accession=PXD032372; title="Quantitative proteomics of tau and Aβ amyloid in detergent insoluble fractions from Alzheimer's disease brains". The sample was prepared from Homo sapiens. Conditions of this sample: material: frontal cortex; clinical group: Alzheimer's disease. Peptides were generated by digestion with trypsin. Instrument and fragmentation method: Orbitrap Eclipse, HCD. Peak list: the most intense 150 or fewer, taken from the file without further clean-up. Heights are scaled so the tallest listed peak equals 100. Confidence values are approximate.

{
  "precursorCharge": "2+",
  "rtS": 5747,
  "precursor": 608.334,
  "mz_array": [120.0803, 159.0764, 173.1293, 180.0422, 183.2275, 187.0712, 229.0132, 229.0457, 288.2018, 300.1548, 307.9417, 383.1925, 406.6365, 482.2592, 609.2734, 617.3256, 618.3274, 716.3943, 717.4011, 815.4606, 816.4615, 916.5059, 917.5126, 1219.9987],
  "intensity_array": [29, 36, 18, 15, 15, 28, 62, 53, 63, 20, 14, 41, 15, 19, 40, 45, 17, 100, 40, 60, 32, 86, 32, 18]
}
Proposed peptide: DALTVVVDDLR (prob. 99%)
Mods: none
Chemical formula: C52H90N14O19
Monoisotopic mass: 1214.6507 Da
Bonds covered: 6 of 10
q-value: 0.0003
Measured neutral mass: 1214.653 Da
What each peak is:
  288.20 y_2 +LR
  617.33 y_5 +VDD
  716.39 y_6 +V
  815.46 y_7 +V
  916.51 y_8 +T
  187.07 b_2 +DA
  300.15 b_3 +L
  383.19 b_4-H2O
  482.26 b_5-H2O
  159.08 a_2
  618.33 y_5 isotope
  717.40 y_6 isotope
  816.46 y_7 isotope
  917.51 y_8 isotope